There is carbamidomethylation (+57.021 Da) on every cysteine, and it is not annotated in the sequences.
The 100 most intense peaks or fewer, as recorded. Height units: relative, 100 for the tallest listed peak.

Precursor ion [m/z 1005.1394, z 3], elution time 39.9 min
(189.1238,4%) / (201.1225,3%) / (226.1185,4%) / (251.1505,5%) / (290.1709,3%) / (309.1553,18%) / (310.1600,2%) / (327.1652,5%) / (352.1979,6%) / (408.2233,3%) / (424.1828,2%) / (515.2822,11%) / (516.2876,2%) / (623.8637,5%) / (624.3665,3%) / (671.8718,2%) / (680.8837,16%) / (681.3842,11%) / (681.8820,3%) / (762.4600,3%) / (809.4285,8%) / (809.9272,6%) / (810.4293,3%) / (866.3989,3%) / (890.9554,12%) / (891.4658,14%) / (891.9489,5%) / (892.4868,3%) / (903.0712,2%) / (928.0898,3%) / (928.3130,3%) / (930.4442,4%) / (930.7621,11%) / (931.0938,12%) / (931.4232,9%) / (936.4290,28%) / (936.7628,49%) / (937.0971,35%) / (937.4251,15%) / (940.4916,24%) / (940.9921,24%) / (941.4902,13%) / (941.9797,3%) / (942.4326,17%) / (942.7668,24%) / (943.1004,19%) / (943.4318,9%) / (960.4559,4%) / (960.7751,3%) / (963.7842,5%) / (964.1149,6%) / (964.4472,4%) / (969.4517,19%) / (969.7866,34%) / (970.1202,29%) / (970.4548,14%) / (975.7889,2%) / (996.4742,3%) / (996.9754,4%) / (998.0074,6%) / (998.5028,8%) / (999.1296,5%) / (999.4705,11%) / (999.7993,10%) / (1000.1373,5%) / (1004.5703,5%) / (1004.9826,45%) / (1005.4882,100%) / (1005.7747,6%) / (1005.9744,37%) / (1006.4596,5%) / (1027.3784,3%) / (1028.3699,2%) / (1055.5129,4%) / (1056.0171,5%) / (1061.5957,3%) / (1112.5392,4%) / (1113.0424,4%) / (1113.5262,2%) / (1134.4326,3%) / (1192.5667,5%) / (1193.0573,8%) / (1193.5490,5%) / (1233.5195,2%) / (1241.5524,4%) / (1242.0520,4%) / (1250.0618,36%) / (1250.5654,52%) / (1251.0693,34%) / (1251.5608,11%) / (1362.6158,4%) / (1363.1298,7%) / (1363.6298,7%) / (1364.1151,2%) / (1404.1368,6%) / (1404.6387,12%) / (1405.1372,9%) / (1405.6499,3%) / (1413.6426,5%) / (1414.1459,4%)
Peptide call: HLTPVTLELGGKNPCYVDDNCDPQTVA (confidence 0.99)
Precursor error: +0.2 ppm
Backbone bonds with an ion: 16 of 26
Neutral mass: 3012.396 Da
Identified fragments: 189.1238: y2; 201.1225: int. VT; 226.1185: int. PQ; 251.1505: b2; 290.1709: y3; 309.1553: int. PQT-H2O; 310.1600: int. PQT-H2O isotope; 327.1652: int. PQT; 352.1979: b3; 515.2822: y5; 516.2876: y5 isotope; 623.8637: b12^2; 624.3665: b12^2 isotope; 671.8718: b13-H2O^2; 680.8837: b13^2; 681.3842: b13^2 isotope; 681.8820: b13^2 2nd isotope; 762.4600: b7; 809.4285: b15^2; 809.9272: b15^2 isotope; 810.4293: b15^2 2nd isotope; 890.9554: b16^2; 940.4916: b17^2; 940.9921: b17^2 isotope; 941.4902: b17^2 2nd isotope; 998.0074: b18^2; 998.5028: b18^2 isotope; 999.1296: p-H2O^3; 999.4705: p-NH3^3; 999.7993: p-NH3^3 isotope; 1000.1373: p-NH3^3 2nd isotope; 1055.5129: b19^2; 1056.0171: b19^2 isotope; 1061.5957: b10; 1112.5392: b20^2; 1113.0424: b20^2 isotope; 1134.4326: y10; 1192.5667: b21^2; 1233.5195: y11; 1241.5524: b22-NH3^2; 1242.0520: b22-NH3^2 isotope; 1250.0618: b22^2; 1250.5654: b22^2 isotope; 1251.0693: b22^2 2nd isotope; 1251.5608: b22^2 3rd isotope; 1362.6158: b24^2; 1404.1368: b25-H2O^2; 1404.6387: b25-H2O^2 isotope; 1405.1372: b25-H2O^2 2nd isotope; 1405.6499: b25-H2O^2 3rd isotope

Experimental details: Sample details: run type: standard. Precursor fragmentation: HCD. Origin: chemical peptide synthesis.